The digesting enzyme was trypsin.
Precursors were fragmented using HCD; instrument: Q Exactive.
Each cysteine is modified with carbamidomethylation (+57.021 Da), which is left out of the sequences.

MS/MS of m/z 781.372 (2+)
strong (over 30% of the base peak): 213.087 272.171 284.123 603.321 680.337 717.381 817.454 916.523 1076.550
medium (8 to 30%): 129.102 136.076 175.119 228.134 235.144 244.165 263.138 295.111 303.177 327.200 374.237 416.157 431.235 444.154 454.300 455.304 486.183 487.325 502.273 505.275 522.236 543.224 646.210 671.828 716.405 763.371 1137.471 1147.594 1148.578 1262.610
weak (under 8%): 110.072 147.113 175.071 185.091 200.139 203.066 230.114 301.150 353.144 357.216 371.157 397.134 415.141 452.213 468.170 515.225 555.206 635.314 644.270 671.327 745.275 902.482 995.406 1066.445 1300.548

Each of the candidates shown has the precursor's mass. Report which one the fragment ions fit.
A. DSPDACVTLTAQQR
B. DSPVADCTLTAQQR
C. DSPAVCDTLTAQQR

A (DSPDACVTLTAQQR). How many b and y ions match? 17 for A, 11 for B and 12 for C.

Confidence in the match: almost certain
Fragment annotation: y7 817.454 | y12^2+ 680.337 | y5 603.321 | y8 916.523 | y9 1076.550 | internal PD 213.087 | internal PDA 284.123 | y6 716.405 | y4 502.273 | y1 175.119 | internal PDAC 444.154 | y10 1147.594 | b5 486.183 | y3 431.235 | b6 646.210 | internal PDACV 543.224 | y11 1262.610 | y12-NH3^2+ 671.828 | y2 303.177 | b5-H2O 468.170 | internal PDACVT 644.270 | a2 175.071 | b7 745.275 | internal TAQ 301.150 | internal SPDA 371.157 | y12-H2O^2+ 671.327 | b2 203.066 | b4 415.141 | b4-H2O 397.134 | internal SP 185.091